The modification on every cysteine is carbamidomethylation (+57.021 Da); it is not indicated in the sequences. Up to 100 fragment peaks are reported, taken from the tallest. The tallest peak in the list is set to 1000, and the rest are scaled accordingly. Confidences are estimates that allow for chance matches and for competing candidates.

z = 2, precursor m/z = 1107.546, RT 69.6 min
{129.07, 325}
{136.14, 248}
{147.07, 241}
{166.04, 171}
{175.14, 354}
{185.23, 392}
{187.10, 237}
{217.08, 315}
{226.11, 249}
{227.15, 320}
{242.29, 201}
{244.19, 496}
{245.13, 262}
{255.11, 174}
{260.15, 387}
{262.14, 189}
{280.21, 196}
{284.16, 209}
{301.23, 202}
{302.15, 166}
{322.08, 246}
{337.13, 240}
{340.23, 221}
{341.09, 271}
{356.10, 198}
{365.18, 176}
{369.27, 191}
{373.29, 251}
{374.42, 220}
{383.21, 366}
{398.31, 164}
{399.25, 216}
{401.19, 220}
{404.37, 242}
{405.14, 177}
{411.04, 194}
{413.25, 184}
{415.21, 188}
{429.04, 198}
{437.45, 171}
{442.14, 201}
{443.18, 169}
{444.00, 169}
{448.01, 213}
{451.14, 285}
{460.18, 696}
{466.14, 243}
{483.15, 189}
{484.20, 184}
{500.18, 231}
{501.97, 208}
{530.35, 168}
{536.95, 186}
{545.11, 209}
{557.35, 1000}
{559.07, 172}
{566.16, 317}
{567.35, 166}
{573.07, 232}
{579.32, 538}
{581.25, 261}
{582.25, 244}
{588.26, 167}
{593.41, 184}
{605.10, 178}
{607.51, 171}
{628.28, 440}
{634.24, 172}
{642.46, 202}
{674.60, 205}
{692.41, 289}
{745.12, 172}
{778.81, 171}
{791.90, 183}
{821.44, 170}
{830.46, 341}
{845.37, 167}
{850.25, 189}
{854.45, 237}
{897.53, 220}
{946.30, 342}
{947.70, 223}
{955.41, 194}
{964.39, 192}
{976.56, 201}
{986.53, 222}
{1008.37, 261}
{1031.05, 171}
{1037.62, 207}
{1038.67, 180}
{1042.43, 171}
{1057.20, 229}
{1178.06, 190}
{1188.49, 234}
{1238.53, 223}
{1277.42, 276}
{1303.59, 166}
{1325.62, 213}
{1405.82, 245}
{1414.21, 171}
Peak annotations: y1 +K 147.07, y2 +I 260.15, y3 +I 373.29, y5 +PS 557.35, y13 1405.82, y15++ +VH 821.44, b2 +DT 217.08, b4 +QD 460.18, b9 1037.62, b10 +E(+21.98) 1188.49, y1-H2O 129.07, b4-H2O 442.14
Putative peptide: DTQDIVHDLESPGIDPSIIK with a sodium ion in place of a proton (+21.982 Da); the site is not settled, probability 90%
Source protein: Microtubule-actin cross-linking factor 1, isoforms 6/7 (MACF1, O94854); Protein positions: 2149-2168; Organism: Homo sapiens

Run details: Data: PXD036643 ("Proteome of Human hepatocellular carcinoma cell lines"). Organism: Homo sapiens. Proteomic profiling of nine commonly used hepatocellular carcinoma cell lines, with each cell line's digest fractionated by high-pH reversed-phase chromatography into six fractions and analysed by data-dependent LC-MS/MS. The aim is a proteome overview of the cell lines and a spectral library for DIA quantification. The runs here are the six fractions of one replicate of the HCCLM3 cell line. Sample conditions: run type: fraction series; strain: HCCLM3; material: cultured cells; health: hepatocellular carcinoma; medium: DMEM with 10% fetal bovine serum; extract: whole-cell lysate tryptic peptides, high-pH reversed-phase fractionated; fraction: 3. Proteins were cut into peptides with trypsin. Data were collected with HCD fragmentation on Q Exactive HF. Fragment m/z values are accurate only to about 0.5.